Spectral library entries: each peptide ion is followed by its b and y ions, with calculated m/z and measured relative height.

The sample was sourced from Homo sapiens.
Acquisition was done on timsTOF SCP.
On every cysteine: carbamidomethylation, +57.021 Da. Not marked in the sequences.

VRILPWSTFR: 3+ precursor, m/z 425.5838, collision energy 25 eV
256.1768: 1271 [b2]
290.2025: 7900 [b5^2+]
322.1874: 2983 [y2]
369.2609: 5249 [b3]
397.2032: 2761 [y6^2+]
423.2350: 2598 [y3]
482.3449: 10000 [b4]
510.2671: 3647 [y4]
510.2873: 2209 [y8^2+]
696.3464: 608 [y5]
793.3992: 2708 [y6]

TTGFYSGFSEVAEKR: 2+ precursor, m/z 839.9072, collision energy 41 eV
203.1026: 10000 [b2]
407.1925: 3740 [b4]
503.2936: 4961 [y4]
602.3621: 1985 [y5]
731.4046: 2520 [y6]
818.4366: 2976 [y7]
965.5051: 2443 [y8]
1109.5586: 2825 [y10]

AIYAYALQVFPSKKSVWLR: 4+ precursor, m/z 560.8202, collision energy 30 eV
288.2030: 4434 [y2]
348.1918: 5283 [b3]
394.7425: 5566 [y6^2+]
502.3060: 5474 [y8^2+]
550.8324: 6226 [y9^2+]
573.3508: 4058 [y4]
582.2922: 2546 [b5]
624.3666: 10000 [y10^2+]
660.3828: 4150 [y5]
737.9301: 5093 [y12^2+]
788.4777: 4341 [y6]
794.4721: 6226 [y13^2+]
911.5223: 3301 [y15^2+]
993.5404: 3491 [b9]
1100.6575: 1792 [y9]

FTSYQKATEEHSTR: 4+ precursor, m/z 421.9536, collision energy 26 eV
276.1666: 6406 [y2]
315.1537: 10000 [y5^2+]
363.1987: 8931 [y3]
430.1989: 6504 [y7^2+]
500.2576: 5342 [y4]
529.7649: 6309 [y9^2+]
629.3002: 2913 [y5]
758.3428: 6797 [y6]
859.3904: 2524 [y7]
930.4276: 4077 [y8]
1058.5225: 4077 [y9]

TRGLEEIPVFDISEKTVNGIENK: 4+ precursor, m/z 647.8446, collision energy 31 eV
261.1557: 7319 [y2]
343.6770: 1548 [b6^2+]
390.1983: 2262 [y3]
400.2191: 5713 [b7^2+]
428.2616: 5654 [b4]
557.3042: 3511 [b5]
560.3038: 2380 [y5]
566.3038: 3691 [y10^2+]
609.8199: 3274 [y11^2+]
666.3619: 4106 [y12^2+]
674.3468: 4048 [y6]
686.3468: 10000 [b6]
723.8754: 4346 [y13^2+]
729.3854: 2678 [b13^2+]
773.4152: 2798 [y7]
797.4096: 2739 [y14^2+]
799.4308: 5952 [b7]
846.9438: 5298 [y15^2+]
874.4629: 2559 [y8]
895.4702: 3572 [y16^2+]
896.4836: 3511 [b8]
908.4780: 3394 [b16^2+]
995.5520: 536 [b9]
1002.5579: 1428 [y9]

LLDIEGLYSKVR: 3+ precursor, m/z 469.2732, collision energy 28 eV
274.1874: 3486 [y2]
342.2024: 3223 [b3]
402.2823: 4934 [y3]
411.7452: 5132 [y7^2+]
476.2665: 3684 [y8^2+]
489.3144: 3618 [y4]
532.8086: 3157 [y9^2+]
590.3220: 3223 [y10^2+]
641.3505: 2302 [b6]
646.8641: 4670 [y11^2+]
652.3777: 10000 [y5]
765.4617: 3618 [y6]
822.4832: 3289 [y7]
951.5258: 2302 [y8]
1064.6099: 2236 [y9]

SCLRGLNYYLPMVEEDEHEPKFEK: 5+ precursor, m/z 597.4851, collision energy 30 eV
276.1554: 7578 [y2]
389.2107: 5859 [y6^2+]
423.2238: 9395 [y3]
457.7402: 7979 [y7^2+]
482.7371: 3635 [b8^2+]
517.2551: 6768 [b4]
564.2687: 5254 [b9^2+]
579.7749: 6162 [y9^2+]
648.3715: 4443 [y5]
669.3372: 10000 [b11^2+]
687.3607: 6265 [b6]
708.8175: 5151 [y11^2+]
758.3517: 7476 [y12^2+]
777.4141: 6265 [y6]
801.4036: 9292 [b7]
823.8719: 5254 [y13^2+]
872.3984: 909 [y14^2+]
928.9404: 5757 [y15^2+]
964.4669: 2323 [b8]
1127.5303: 2424 [b9]

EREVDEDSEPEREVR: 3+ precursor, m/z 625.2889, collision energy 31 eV
274.1874: 5361 [y2]
286.1510: 3840 [b2]
393.2169: 6719 [y6^2+]
415.1936: 2080 [b3]
457.7382: 6162 [y7^2+]
501.2542: 10000 [y8^2+]
558.7676: 7759 [y9^2+]
623.2889: 3440 [y10^2+]
629.2889: 4319 [b5]
730.3366: 4961 [y12^2+]
736.3184: 6318 [b12^2+]
758.3315: 8398 [b6]
794.8579: 4800 [y13^2+]
800.8397: 6162 [b13^2+]
873.3585: 5278 [b7]
1089.4331: 1760 [b9]

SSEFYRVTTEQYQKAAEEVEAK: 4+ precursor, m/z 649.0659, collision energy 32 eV
218.1499: 5278 [y2]
304.1139: 6401 [b3]
347.1925: 2400 [y3]
385.6770: 4641 [b6^2+]
446.2609: 3679 [y4]
451.1823: 3921 [b4]
485.7351: 5518 [b8^2+]
487.7613: 10000 [y9^2+]
551.7906: 4241 [y10^2+]
575.3035: 4480 [y5]
633.3223: 4480 [y11^2+]
704.3461: 3921 [y6]
770.3468: 4719 [b6]
775.3832: 4800 [y7]
846.4203: 3279 [y8]
869.4152: 4719 [b7]
970.4629: 800 [b8]
974.5153: 2881 [y9]

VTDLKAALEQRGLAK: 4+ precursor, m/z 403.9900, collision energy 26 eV
336.7112: 4253 [y6^2+]
457.7745: 3071 [y8^2+]
493.2931: 6064 [y9^2+]
528.8116: 10000 [y10^2+]
628.3665: 5986 [b6]
672.4152: 3308 [y6]
698.4014: 3228 [b13^2+]
801.4577: 5117 [y7]
914.5418: 2913 [y8]
985.5789: 1732 [y9]

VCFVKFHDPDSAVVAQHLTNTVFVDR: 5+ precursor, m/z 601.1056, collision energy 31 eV
260.1064: 925 [b2]
268.6450: 3074 [y4^2+]
290.1459: 2059 [y2]
318.1792: 2239 [y5^2+]
389.2143: 2418 [y3]
407.1747: 776 [b3]
459.7364: 1851 [b7^2+]
506.2432: 1522 [b4]
517.2498: 1851 [b8^2+]
536.2827: 10000 [y4]
601.3198: 1851 [y10^2+]
623.2897: 1553 [b10^2+]
634.3381: 1403 [b5]
635.3511: 1045 [y5]
666.8057: 1702 [b11^2+]
702.3243: 3374 [b12^2+]
751.8585: 1254 [b13^2+]
801.3927: 2030 [b14^2+]
835.4547: 1433 [y15^2+]
850.4418: 865 [y7]
918.4655: 806 [b7]
936.4841: 1613 [y17^2+]